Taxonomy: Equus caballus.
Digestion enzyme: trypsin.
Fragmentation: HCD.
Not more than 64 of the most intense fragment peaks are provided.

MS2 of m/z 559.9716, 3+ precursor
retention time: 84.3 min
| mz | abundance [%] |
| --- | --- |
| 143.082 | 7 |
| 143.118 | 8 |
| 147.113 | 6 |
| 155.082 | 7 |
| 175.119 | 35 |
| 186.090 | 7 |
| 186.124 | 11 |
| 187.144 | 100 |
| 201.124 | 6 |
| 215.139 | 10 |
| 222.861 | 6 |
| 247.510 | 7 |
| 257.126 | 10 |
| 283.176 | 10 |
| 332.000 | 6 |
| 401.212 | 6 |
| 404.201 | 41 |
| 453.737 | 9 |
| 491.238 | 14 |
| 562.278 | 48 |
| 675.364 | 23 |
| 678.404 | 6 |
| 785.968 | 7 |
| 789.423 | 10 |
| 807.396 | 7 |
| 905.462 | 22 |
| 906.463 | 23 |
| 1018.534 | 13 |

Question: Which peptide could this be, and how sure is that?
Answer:
1) TLPGKYLTEIAGQMR, 0.99

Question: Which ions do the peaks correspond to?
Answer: internal-PG = 155.082, y1 = 175.119, internal-GK = 186.124, a2 = 187.144, b2 = 215.139, internal-AGQ = 257.126, internal-PGK = 283.176, y4 = 491.238, y5 = 562.278, y6 = 675.364, y8 = 905.462, y8 isotope = 906.463, y9 = 1018.534

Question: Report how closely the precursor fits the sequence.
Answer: The mass error is +0.6 ppm, as the calculated m/z is 559.9713.